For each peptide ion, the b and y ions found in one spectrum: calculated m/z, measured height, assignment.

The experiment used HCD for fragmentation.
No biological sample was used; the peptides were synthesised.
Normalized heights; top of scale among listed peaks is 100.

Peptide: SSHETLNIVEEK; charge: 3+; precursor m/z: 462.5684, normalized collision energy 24
147.1128 6 y1
252.6368 6 y4++
271.6139 1 b5++
276.1554 16 y2
309.1789 5 y5++
312.1302 2 b3
328.1559 4 b6++
366.2003 3 y6++
385.1774 12 b7++
405.1980 37 y3
422.7424 1 y7++
441.1729 4 b4
441.7194 7 b8++
504.2664 100 y4
542.2205 25 b5
617.3505 35 y5
649.8329 1 y11++
655.3046 17 b6
731.3934 30 y6
769.3475 54 b7
844.4775 1 y7
882.4316 11 b8

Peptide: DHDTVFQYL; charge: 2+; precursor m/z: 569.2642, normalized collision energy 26
132.1019 20 y1
295.1652 63 y2
422.1852 8 b7++
568.2361 40 b5
715.3046 35 b6
843.3632 100 b7
1006.4265 16 b8

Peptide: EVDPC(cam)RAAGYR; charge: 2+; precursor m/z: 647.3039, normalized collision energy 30
175.1190 3 y1
229.1183 1 b2
395.2037 1 y3
466.2408 1 y4
475.7349 100 y8++
533.2484 1 y9++
537.2780 2 y5
582.7826 6 y10++
757.3298 1 b6
899.4040 1 b8
950.4625 1 y8
956.4254 1 b9
1119.4888 2 b10

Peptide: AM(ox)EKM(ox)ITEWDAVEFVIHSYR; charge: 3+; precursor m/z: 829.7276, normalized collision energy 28
175.1190 12 y1
219.0798 5 b2
281.6403 12 y4++
338.1823 19 y2
348.1224 4 b3
425.2143 26 y3
461.2507 26 y7++
525.7720 26 y8++
562.2732 62 y4
575.3062 20 y9++
576.7568 5 b9++
610.8248 14 y10++
623.2527 5 b5
634.2703 42 b10++
668.3383 4 y11++
669.7889 63 b11++
675.3573 66 y5
719.3231 16 b12++
736.3368 15 b6
761.3779 11 y12++
774.4257 47 y6
783.8444 28 b13++
825.8992 9 y13++
837.3845 14 b7
857.3786 12 b14++
876.4230 12 y14++
921.4941 72 y7
932.9650 6 y15++
966.4271 28 b8
1006.4827 16 y16++
1031.9843 6 b17++
1050.5367 100 y8
1070.5303 11 y17++
1135.0515 4 y18++
1149.6051 31 y9
1152.5063 4 b9
1220.6422 16 y10
1267.5333 5 b10
1335.6692 10 y11
1338.5704 6 b11
1566.6815 4 b13

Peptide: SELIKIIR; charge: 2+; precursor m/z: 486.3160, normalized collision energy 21
175.1190 13 y1
217.0819 47 b2
288.2030 8 y2
321.7367 4 y5++
330.1660 54 b3
378.2787 100 y6++
401.2871 26 y3
442.8000 12 y7++
443.2500 18 b4
529.3820 69 y4
571.3450 2 b5
642.4661 45 y5
684.4291 7 b6
755.5502 36 y6
797.5131 5 b7

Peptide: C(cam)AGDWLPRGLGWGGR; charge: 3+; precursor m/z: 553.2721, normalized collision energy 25
232.0750 16 b2
289.0965 3 b3
404.1234 6 b4
429.7383 1 y8++
478.2647 28 y9++
532.2626 4 y5
534.8067 14 y10++
563.7767 1 b10++
590.2028 1 b5
627.8464 30 y11++
685.3598 14 y12++
702.3682 1 y7
703.2868 1 b6
713.8705 100 y13++
749.3891 17 y14++